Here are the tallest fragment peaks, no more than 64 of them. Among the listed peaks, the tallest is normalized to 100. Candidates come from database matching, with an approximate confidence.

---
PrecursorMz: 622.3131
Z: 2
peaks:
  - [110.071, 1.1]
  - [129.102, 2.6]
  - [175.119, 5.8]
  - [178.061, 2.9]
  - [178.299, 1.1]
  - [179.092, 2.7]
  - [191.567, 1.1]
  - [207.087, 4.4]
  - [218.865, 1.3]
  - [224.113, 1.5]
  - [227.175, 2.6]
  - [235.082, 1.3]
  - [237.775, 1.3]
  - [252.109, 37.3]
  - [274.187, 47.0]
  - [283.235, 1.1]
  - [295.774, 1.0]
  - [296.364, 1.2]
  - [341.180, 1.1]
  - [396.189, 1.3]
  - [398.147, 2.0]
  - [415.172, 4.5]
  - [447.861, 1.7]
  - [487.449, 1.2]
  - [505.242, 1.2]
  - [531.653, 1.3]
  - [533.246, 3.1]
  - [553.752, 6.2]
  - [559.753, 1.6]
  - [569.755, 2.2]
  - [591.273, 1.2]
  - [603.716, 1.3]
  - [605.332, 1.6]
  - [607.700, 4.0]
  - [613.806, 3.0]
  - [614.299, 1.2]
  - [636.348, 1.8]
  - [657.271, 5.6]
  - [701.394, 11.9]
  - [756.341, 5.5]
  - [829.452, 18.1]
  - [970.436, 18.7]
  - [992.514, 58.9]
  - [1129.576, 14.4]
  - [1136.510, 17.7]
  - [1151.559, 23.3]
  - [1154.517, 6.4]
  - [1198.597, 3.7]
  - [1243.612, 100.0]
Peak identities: y1 +R = 175.119 | y2 +V = 274.187 | y6 = 701.394 | y7 +Q = 829.452 | y8 +Y = 992.514 | b2 +GH[Carbamidomethyl] = 252.109 | b3 +Y = 415.172 | b5 +QN = 657.271 | b6 +V = 756.341 | b8 +VD = 970.436 | a2 = 224.113 | parent = 1243.612 | internal-YQNV = 505.242 | immonium H = 110.071
Proposed sequence: GH[Carbamidomethyl]YQNVVDVR, probability 50%; else [Carbamidomethyl]-GHYQNVVDVR, probability 35%; else none of these, probability 15%
Same sequence; the site is what is uncertain.
Protein match: Semenogelin-2 (SEMG2, Q02383)
Organism: Homo sapiens
Observed mass: 1242.612 Da

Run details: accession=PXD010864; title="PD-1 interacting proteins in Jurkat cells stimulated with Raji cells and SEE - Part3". Sample species: Homo sapiens. Affinity purification-mass spectrometry of Twin-Strep-tagged PD-1 expressed in Jurkat T cells to define the PD-1 interactome after contact with Raji B cells, with or without PD-L1 and the superantigen SEE. Cells were lysed before or 2 and 5 min after contact, with untagged PD-1 Jurkat cells as specificity controls, in three biological replicates. The runs here are peak lists from data-dependent runs used for spectral library building. The sample: strain: Jurkat T cells with Raji B cells; material: cell lysate; extract: Strep-Tactin affinity purification of PD-1 complexes. Cleavage enzyme: trypsin. The spectra were recorded on Orbitrap Fusion Lumos. Fragment m/z values are singly charged equivalents where a charge could be assigned, and as recorded otherwise.